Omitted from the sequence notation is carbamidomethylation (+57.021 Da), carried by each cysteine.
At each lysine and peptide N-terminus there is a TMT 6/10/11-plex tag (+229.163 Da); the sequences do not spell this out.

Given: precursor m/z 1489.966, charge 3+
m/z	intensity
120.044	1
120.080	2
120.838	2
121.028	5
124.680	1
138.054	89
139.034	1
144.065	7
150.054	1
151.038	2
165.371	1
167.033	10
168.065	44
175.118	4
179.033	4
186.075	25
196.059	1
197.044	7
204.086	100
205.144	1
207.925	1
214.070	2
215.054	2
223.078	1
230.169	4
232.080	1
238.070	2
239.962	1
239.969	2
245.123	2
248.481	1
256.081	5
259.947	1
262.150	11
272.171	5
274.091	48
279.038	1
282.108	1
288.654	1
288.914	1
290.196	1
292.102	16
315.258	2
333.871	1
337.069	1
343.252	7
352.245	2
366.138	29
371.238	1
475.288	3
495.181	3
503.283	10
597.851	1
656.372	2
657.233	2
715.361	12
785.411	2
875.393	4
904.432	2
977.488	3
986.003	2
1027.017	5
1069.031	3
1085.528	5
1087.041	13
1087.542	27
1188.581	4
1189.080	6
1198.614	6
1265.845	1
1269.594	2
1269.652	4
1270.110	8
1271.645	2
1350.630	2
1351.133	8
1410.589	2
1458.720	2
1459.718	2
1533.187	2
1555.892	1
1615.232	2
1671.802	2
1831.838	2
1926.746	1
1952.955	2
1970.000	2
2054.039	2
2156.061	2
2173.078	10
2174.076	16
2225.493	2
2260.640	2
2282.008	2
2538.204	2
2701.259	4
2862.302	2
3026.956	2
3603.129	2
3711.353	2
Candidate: LCPDCPLLAPLN[+2495.8679]DSR with an M+2 precursor (confidence 0.90)
Matched intensity: 78%; Bonds covered: 9 of 14; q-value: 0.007; Species: Bos taurus
Ions assigned: 138.054: HexNAc fragment oxonium, 144.065: HexNAc fragment oxonium, 168.065: HexNAc-2H2O oxonium, 175.118: y1, 186.075: HexNAc-H2O oxonium, 204.086: HexNAc oxonium, 230.169: tag ion, 245.123: y2-NH3, 262.150: y2, 274.091: NeuAc-H2O oxonium, 292.102: NeuAc oxonium, 315.258: a1, 343.252: b1, 366.138: HexHexNAc oxonium, 475.288: a2, 503.283: b2, 657.233: HexHexNAcNeuAc oxonium, 715.361: b4, 875.393: b5, 1085.528: b7, 1087.041: Y1 2+, 1087.542: Y1 2+ 13C, 1188.581: Y2 2+, 1189.080: Y2 2+ 13C, 1198.614: b8, 1269.652: b9, 1350.630: Y4 2+, 1351.133: Y4 2+ 13C, 1970.000: Y0, 2173.078: Y1, 2174.076: Y1 13C, 2538.204: Y3, 2862.302: Y5

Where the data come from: Derived from Homo sapiens. The study compares the proteome and phosphoproteome of the K562 chronic myeloid leukemia cell line with an imatinib-resistant derivative (ImR), cultured with or without imatinib, to find mediators of tyrosine kinase inhibitor resistance. Further TMT plexes compare ImR cells with LIN28A shRNA knockdown against scrambled control, and K562 cells overexpressing LIN28A against empty vector. Each run is a high-pH fraction of one multiplexed TMT-11plex pool, so conditions are mixed within each run. Sample conditions: material: cells; medium: IMDM with GlutaMAX and 10% fetal bovine serum; extract: pSer/pThr phosphopeptides (Ti4+-IMAC). Proteolysis: trypsin. Precursors were fragmented using HCD; instrument: Q Exactive Plus.